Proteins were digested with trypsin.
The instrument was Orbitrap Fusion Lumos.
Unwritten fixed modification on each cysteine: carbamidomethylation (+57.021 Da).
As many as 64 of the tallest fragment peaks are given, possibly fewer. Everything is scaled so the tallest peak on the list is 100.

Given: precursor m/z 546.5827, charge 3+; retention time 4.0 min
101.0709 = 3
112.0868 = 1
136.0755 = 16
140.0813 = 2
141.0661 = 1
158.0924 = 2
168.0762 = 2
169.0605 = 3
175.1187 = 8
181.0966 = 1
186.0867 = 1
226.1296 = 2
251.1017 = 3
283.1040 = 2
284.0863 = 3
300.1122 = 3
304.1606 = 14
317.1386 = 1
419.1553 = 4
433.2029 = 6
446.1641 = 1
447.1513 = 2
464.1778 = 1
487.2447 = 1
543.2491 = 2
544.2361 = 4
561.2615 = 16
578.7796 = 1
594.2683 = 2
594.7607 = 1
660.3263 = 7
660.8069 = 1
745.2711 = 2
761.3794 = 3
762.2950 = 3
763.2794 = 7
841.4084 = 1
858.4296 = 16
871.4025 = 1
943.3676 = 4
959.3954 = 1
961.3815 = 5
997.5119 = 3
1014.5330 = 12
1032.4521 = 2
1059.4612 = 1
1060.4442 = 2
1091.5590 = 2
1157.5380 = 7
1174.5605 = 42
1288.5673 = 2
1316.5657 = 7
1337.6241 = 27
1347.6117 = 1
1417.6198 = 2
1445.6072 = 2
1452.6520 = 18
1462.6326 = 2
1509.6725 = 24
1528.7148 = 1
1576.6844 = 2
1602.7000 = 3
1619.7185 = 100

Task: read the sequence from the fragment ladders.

The precursor's neutral mass is 1636.726 Da, given m/z 546.5827 and charge 3+.

y ions, from the C-terminus, starting at water plus a proton (19.018):
y1 175.1187: +156.1009 = R
y2 304.1606: +129.0419 = E
y3 433.2029: +129.0423 = E
y4 561.2615: +128.0586 = Q
y5 660.3263: +99.0648 = V
y6 761.3794: +101.0531 = T
y7 858.4296: +97.0502 = P
y8 1014.5330: +156.1034 = R
y9 1174.5605: +160.0275 = C(+57.02)
y10 1337.6241: +163.0636 = Y
y11 1452.6520: +115.0279 = D
y12 1509.6725: +57.0205 = G
MH+ exceeds the last y ion by 128.06, corresponding to Q

b series, read from the N-terminus, beginning at a proton (1.007):
b2 186.0867: +185.0794 = a mass that would fit A + N, or G + Q
b4 464.1778: +278.0911 = a mass that would fit D + Y, or F + M, or M + M(+15.99)

The matching sequence is QGDYCRPTVQEER, which has a calculated mass of 1636.726 Da.

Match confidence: firm
Annotated peaks:
1174.5605: y(9)
1337.6241: y(10)
1509.6725: y(12)
1452.6520: y(11)
136.0755: Imm-Y
561.2615: y(4)
858.4296: y(7)
304.1606: y(2)
1014.5330: y(8)
175.1187: y(1)
1157.5380: y(9)-NH3
660.3263: y(5)
1316.5657: b(11)-H2O
763.2794: b(6)-NH3
433.2029: y(3)
961.3815: b(8)-NH3
544.2361: y(4)-NH3
762.2950: b(6)-H2O
761.3794: y(6)
284.0863: b(3)-NH3
169.0605: b(2)-NH3
101.0709: a(1)
997.5119: y(8)-NH3
1445.6072: b(12)-H2O
168.0762: b(2)-H2O
283.1040: b(3)-H2O
447.1513: b(4)-NH3
1060.4442: b(9)-NH3
158.0924: a(2)
543.2491: y(4)-H2O
594.2683: b(10)-H2O²⁺
446.1641: b(4)-H2O
317.1386: int(CR)
841.4084: y(7)-NH3
464.1778: b(4)
578.7796: y(9)-H2O²⁺
594.7607: b(10)-NH3²⁺
112.0868: Imm-R-NH3
186.0867: b(2)
1059.4612: b(9)-H2O
660.8069: y(10)-NH3²⁺